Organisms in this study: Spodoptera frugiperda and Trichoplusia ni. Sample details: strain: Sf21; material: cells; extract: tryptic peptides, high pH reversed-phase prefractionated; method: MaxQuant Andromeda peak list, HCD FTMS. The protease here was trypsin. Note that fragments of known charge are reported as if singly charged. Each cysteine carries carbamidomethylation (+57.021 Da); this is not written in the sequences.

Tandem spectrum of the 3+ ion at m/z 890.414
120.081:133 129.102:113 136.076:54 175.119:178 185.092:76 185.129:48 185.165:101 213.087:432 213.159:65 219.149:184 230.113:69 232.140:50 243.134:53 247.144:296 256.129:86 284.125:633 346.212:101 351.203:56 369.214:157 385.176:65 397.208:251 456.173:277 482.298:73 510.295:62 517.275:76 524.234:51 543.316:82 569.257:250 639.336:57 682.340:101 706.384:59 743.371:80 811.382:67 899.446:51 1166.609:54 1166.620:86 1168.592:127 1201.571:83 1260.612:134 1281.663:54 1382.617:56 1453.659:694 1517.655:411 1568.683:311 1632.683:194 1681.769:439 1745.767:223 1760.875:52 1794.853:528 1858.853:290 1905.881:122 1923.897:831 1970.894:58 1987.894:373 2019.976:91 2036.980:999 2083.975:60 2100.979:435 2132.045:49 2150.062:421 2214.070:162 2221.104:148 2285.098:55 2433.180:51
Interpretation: GDPDALLELLDACGHERPEASTM(+15.99)R
Confidence in the match: probable
Bond coverage: 9 of 23
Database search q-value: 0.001
Residues the ladder does not order: G1-D4, A12-M23
Assignments: y1+ = 175.119; int(PDA) = 284.125; int(PDAL) = 397.208; b5+ = 456.173; int(PDALL) = 510.295; y5-CH4SO+ = 517.275; b6+ = 569.257; int(PDALLE) = 639.336; b7+ = 682.340; y7-CH4SO+ = 743.371; b8+ = 811.382; y12-CH4SO+ = 1382.617; y13-CH4SO+ = 1453.659; y13+ = 1517.655; y14-CH4SO+ = 1568.683; y14+ = 1632.683; y15-CH4SO+ = 1681.769; y15+ = 1745.767; y16-CH4SO+ = 1794.853; y16+ = 1858.853; y17-CH4SO+ = 1923.897; y17+ = 1987.894; y18-CH4SO+ = 2036.980; y18+ = 2100.979; y19-CH4SO+ = 2150.062; y19+ = 2214.070; y20-CH4SO+ = 2221.104; y20+ = 2285.098; y22-CH4SO+ = 2433.180